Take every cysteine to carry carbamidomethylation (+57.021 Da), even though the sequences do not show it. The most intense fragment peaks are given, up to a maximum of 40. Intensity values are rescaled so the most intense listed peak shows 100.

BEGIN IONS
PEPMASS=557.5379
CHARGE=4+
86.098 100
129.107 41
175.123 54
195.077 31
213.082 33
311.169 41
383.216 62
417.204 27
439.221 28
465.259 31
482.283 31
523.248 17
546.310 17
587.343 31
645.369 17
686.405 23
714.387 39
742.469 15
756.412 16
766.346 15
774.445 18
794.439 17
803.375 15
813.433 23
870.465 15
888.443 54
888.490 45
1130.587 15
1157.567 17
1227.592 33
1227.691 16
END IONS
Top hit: QQVM[+15.9949]QIAGKPSTEVTMVHAR [possible]; QQVMQIAGKPSTEVTM[+15.9949]VHAR [unlikely]
The fragments leave the site open.
Observed mass: 2226.122 Da
Identified fragments (top candidate): 86.098 -> imm. L/I, 383.216 -> y(3)+, 465.259 -> y(4)-NH3+, 482.283 -> y(4)+, 813.433 -> y(7)+, 1227.592 -> y(11)+

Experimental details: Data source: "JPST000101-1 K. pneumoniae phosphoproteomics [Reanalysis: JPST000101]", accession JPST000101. Derived from Klebsiella pneumoniae. Experimental condition: extract: phosphopeptide enrichment. Proteins were cut into peptides with trypsin. Acquired on TripleTOF 5600.